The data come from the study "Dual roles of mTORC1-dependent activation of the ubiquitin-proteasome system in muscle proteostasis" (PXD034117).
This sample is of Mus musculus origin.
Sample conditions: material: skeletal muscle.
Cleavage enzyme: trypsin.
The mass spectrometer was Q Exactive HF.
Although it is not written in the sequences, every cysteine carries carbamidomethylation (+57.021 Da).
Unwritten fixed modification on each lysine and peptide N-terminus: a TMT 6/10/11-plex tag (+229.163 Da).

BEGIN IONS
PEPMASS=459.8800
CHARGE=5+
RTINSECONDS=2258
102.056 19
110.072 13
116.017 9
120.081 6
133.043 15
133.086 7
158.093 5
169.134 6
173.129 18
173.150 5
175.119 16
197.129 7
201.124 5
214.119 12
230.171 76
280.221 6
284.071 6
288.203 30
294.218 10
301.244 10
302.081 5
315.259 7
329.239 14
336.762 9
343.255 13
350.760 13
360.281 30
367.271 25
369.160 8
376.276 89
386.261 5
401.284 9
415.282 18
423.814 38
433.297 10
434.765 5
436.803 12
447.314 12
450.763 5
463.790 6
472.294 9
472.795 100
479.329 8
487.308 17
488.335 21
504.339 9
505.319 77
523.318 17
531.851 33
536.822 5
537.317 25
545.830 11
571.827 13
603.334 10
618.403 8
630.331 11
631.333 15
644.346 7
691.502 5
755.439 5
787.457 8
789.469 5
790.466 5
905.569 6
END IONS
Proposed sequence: KLEDECSELKK (prob. 90%)
PTMs: only the fixed ones
Molecular formula: C89[13C]16H179N19[15N]4O30S
Calculated mass: 2294.3327 Da
Share of listed intensity explained: 48%
Backbone bonds with an ion: 10 of 10
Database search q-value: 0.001
Explained peaks: Imm-E at 102.056; Imm-C(cam) at 133.043; whole tag at 230.171; b(1)++ at 294.218; b(2)++ at 350.760; y(2)++ at 367.271; y(1)+ at 376.276; b(3)++ at 415.282; y(3)++ at 423.814; b(4)-H2O++ at 463.790; b(4)++ at 472.795; y(4)-H2O++ at 479.329; y(4)++ at 488.335; y(5)++ at 531.851; b(5)++ at 537.317